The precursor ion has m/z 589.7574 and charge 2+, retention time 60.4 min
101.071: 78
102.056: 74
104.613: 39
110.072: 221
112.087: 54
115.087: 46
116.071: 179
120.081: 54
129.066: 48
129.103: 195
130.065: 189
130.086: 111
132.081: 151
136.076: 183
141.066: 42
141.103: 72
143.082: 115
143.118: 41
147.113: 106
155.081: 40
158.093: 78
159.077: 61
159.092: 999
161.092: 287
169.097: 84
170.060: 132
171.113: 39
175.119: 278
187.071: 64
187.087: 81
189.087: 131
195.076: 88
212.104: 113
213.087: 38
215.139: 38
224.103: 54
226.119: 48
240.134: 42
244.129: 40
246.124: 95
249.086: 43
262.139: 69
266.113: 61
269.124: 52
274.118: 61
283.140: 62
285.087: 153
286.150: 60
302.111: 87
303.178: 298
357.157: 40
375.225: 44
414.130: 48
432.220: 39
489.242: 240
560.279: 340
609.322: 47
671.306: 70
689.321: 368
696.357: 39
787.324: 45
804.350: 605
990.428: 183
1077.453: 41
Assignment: TSWDEAGEQR
Estimated confidence: very strong
PTMs: none
Calculated monoisotopic mass: 1177.5000 Da
Error: +0.2 ppm
Matched intensity: 60%
Protein: Phosphoribosylformylglycinamidine synthase (purL, A0ABR4RA34)
Species: Bordetella bronchiseptica
Measured neutral mass: 1177.500 Da
Order not shown by the fragments: none
Fragment annotation: {"immonium Q": 101.071, "immonium E": 102.056, "immonium R-NH3": 112.087, "internal AG": 129.066, "y_1-NH3": 158.093, "internal GE-CO": 159.077, "immonium W": 159.092, "a_2": 161.092, "y_1": 175.119, "internal GE": 187.071, "b_2": 189.087, "internal SW-CO": 246.124, "internal SW": 274.118, "y_2-NH3": 286.150, "internal WD": 302.111, "y_2": 303.178, "b_3-H2O": 357.157, "y_3": 432.220, "y_4": 489.242, "y_5": 560.279, "y_6-H2O": 671.306, "y_6": 689.321, "y_7-NH3": 787.324, "y_7": 804.350, "y_8": 990.428, "y_9": 1077.453}

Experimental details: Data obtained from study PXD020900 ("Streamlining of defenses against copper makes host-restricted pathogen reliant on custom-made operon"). This one is from Bordetella bronchiseptica. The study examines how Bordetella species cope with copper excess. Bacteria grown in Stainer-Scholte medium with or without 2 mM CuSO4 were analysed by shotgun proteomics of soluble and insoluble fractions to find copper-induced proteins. Proteins were digested with trypsin. Instrument | Q Exactive.